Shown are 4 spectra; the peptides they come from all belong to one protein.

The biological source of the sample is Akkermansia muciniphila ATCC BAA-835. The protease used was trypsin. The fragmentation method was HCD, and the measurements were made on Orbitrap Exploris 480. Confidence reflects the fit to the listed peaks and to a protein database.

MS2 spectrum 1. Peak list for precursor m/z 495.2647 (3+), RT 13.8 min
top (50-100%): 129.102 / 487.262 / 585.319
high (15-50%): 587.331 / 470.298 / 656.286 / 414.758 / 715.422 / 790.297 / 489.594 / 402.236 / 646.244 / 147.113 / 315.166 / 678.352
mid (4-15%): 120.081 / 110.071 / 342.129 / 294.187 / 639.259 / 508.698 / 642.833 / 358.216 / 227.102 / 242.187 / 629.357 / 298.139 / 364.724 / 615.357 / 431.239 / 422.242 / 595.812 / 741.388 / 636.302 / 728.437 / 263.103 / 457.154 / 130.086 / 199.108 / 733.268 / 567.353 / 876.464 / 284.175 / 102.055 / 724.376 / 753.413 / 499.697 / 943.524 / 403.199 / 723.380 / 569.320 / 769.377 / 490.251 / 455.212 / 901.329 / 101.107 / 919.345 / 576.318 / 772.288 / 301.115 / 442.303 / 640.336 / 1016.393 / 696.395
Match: KADPEDIKGVHFK (90%)
Peak labels:
ion	m/z
a1	101.107
imm E	102.055
imm H	110.071
imm F	120.081
y1-H2O	129.102
y1-NH3	130.086
y1	147.113
int PE-CO	199.108
int PE	227.102
int IK	242.187
b3-NH3	298.139
b3	315.166
int DPE	342.129
y6(2+)	358.216
y7(2+)	414.758
y3	431.239
int PEDI	455.212
int DPED	457.154
parent-NH3(3+)	489.594
y10-H2O(2+)	576.318
y10(2+)	585.319
y5	587.331
b11(2+)	595.812
b6-NH3	639.259
y11(2+)	642.833
b6	656.286
y12(2+)	678.352
y6	715.422
b7	769.377
y8	943.524

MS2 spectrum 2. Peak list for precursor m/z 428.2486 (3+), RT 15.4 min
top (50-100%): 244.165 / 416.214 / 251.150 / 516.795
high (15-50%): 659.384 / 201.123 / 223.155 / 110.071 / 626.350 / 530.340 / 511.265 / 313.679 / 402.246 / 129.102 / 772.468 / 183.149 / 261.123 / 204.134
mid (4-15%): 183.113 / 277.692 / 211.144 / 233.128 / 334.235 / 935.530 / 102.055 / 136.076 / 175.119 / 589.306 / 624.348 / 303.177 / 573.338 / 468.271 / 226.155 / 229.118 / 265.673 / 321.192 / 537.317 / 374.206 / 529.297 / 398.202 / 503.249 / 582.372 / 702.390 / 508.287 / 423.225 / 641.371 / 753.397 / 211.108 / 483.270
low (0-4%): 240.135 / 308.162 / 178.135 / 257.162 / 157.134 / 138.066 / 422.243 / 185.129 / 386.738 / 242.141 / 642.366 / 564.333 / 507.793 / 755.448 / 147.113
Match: HLPYIEKVQR (99%)
Peak labels:
ion	m/z
imm E	102.055
imm H	110.071
imm Y	136.076
y1	175.119
int LP-CO	183.149
int LP	211.144
a2	223.155
int PY-CO	233.128
b2	251.150
y4-NH3(2+)	257.162
int PY	261.123
y4(2+)	265.673
y2	303.177
y5-H2O(2+)	321.192
int LPY	374.206
y6(2+)	386.738
y3	402.246
parent-H2O(3+)	422.243
y7(2+)	468.271
a4	483.270
int PYIE	503.249
y8-H2O(2+)	507.793
y8-NH3(2+)	508.287
b4	511.265
y8(2+)	516.795
y4	530.340
y9-H2O(2+)	564.333
y9(2+)	573.338
b5	624.348
y5-H2O	641.371
y5	659.384
b6	753.397
y6-NH3	755.448
y6	772.468
y7	935.530

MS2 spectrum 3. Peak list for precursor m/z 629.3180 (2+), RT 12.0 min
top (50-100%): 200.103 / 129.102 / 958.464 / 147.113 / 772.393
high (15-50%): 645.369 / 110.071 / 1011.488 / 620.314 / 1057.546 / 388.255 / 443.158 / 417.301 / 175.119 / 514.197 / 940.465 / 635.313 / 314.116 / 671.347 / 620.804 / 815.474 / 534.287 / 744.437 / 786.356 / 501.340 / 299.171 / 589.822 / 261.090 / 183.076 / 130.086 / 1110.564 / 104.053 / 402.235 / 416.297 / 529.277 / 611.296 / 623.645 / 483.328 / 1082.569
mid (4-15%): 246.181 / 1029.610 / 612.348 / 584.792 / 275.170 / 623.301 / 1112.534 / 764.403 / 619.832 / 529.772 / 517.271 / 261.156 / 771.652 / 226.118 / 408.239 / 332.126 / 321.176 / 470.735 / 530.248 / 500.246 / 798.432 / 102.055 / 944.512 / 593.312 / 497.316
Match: [Gln->pyro-Glu]-QAMEAVKQQNK (99%)
Peak labels:
ion	m/z
imm E	102.055
imm M	104.053
y1-H2O	129.102
y1-NH3	130.086
y1	147.113
b2	183.076
y2	261.156
b3	314.116
int AME	332.126
y7(2+)	408.239
b4	443.158
y4-NH3	500.246
b5	514.197
y4	517.271
y9-H2O(2+)	529.277
y9-NH3(2+)	529.772
parent-H2O(2+)	620.314
parent-NH3(2+)	620.804
y5	645.369
y6	744.437
y7	815.474
y8	944.512
y9-H2O	1057.546
Another precursor seems to contribute: AQVWTHGGVSSK (2+, m/z 628.82): b2 200.103, b3 299.171, y3 321.176, y6 534.287, y7 671.347, y8 772.393

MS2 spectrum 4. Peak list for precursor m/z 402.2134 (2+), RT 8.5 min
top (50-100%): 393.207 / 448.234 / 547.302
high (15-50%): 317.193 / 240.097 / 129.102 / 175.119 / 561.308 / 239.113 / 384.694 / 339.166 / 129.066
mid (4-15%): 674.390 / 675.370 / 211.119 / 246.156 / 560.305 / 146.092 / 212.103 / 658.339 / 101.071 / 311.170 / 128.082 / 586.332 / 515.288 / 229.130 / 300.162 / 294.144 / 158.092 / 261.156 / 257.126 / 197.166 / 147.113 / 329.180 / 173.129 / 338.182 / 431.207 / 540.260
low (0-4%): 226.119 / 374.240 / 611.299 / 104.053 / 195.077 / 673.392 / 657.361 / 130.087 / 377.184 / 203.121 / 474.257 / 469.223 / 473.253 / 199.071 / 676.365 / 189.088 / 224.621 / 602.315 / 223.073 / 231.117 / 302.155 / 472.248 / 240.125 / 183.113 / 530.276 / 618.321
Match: QQVMAAR (99%)
Peak labels:
ion	m/z
a1	101.071
imm M	104.053
y1-NH3	158.092
y1	175.119
int VM-CO	203.121
y4(2+)	224.621
a2	229.130
int VM	231.117
b2-H2O	239.113
b2-NH3	240.097
y2	246.156
b2	257.126
int VMA	302.155
y3	317.193
y6(2+)	338.182
b3-NH3	339.166
parent-H2O(2+)	393.207
y4-NH3	431.207
y4	448.234
b4-H2O	469.223
y5-NH3	530.276
b5-H2O	540.260
y5	547.302
b6-H2O	611.299
y6-NH3	658.339

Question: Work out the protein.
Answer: Glycosyl hydrolase family 98 putative carbohydrate-binding module domain-containing protein (Amuc_0026, B2UL84).

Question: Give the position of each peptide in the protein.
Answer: QAMEAVKQQNK (132-142), KADPEDIKGVHFK (186-198), HLPYIEKVQR (203-212), QQVMAAR (248-254).

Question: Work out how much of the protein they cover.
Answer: Covered residues: 41/405 (10%).